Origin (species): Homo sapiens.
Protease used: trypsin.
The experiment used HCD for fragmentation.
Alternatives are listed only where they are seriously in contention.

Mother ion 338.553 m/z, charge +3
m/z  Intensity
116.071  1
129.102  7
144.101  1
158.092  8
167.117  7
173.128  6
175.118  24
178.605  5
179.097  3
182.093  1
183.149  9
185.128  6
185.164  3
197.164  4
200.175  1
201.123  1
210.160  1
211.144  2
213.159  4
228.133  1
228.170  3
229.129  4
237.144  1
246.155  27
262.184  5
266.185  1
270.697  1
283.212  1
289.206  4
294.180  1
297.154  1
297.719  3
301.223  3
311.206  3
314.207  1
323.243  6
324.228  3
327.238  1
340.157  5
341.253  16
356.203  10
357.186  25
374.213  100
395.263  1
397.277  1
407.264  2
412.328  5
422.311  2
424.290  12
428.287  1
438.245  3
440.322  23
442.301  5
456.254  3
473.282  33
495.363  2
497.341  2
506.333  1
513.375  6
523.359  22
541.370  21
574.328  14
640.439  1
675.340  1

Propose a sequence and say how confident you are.
KVIVTVQAR, secure

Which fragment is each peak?
m/z 374.213: y3
m/z 473.282: y4
m/z 246.155: y2
m/z 357.186: y3-NH3
m/z 175.118: y1
m/z 440.322: b4
m/z 523.359: b5-H2O
m/z 541.370: b5
m/z 341.253: b3
m/z 574.328: y5
m/z 356.203: y3-H2O
m/z 158.092: y1-NH3
m/z 173.128: int. VT-CO
m/z 513.375: a5
m/z 323.243: b3-H2O
m/z 412.328: a4
m/z 262.184: b5-H2O++
m/z 229.129: y2-NH3
m/z 213.159: int. VI
m/z 179.097: y3-NH3++
m/z 324.228: b3-NH3
m/z 456.254: y4-NH3
m/z 228.170: b2
m/z 185.164: int. VI-CO
m/z 211.144: b2-NH3
m/z 422.311: b4-H2O
m/z 228.133: int. VQ
m/z 237.144: y4++
m/z 201.123: int. VT
m/z 200.175: a2
m/z 640.439: b6
m/z 314.207: int. IVT
m/z 210.160: b2-H2O

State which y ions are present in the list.
y1, y2, y3, y4 and y5.